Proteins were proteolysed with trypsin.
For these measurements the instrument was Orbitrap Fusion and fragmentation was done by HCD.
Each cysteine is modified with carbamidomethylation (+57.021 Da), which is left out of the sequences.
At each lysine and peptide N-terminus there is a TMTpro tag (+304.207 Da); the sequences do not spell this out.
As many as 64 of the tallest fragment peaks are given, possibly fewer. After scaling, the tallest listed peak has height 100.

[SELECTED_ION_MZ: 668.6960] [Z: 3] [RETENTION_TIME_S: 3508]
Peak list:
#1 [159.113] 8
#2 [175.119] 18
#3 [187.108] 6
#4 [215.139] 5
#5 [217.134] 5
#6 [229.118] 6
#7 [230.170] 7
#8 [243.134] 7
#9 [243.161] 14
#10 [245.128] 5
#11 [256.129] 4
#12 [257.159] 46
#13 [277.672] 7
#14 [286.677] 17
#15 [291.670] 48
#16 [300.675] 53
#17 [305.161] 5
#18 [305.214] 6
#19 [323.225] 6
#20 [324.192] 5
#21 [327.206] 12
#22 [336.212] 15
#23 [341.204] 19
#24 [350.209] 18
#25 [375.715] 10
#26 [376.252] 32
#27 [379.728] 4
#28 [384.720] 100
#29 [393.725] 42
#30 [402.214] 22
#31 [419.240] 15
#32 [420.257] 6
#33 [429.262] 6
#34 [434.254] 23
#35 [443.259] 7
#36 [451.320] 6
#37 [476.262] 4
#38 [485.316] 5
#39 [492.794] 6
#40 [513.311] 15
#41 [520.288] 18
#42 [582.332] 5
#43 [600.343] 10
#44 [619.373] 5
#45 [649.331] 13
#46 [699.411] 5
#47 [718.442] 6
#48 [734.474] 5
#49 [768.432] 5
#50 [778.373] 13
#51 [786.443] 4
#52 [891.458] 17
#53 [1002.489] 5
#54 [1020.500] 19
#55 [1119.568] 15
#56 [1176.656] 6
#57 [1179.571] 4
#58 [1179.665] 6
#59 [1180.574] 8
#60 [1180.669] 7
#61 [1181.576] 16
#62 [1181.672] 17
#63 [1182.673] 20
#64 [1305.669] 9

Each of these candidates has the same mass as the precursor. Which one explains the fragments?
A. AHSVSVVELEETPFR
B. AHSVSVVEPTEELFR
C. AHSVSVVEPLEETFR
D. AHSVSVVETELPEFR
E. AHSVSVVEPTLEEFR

Answer A: AHSVSVVELEETPFR. Matches among the b and y ions: 20 for A, 16 for B, 16 for C, 16 for D and 16 for E.

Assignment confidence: 0.99
Fragment matches:
384.720	b5-H2O^2
300.675	b3^2
291.670	b3-H2O^2
257.159	b2^2
393.725	b5^2
376.252	b1
434.254	b6-H2O^2
402.214	y3-NH3
1020.500	y8
341.204	b4-H2O^2
175.119	y1
350.209	b4^2
520.288	y4
891.458	y7
513.311	b2
1119.568	y9
419.240	y3
649.331	y5
778.373	y6
600.343	b3
1305.669	y11
159.113	int(SV-CO)
443.259	b6^2
243.134	int(EL)
229.118	int(VE)
305.214	whole tag
187.108	int(SV)
492.794	b7^2
245.128	int(PF)
582.332	b3-H2O
768.432	b5-H2O
305.161	y2-NH3
215.139	int(EL-CO)
217.134	int(PF-CO)
699.411	b4
485.316	a2
1002.489	y8-H2O
786.443	b5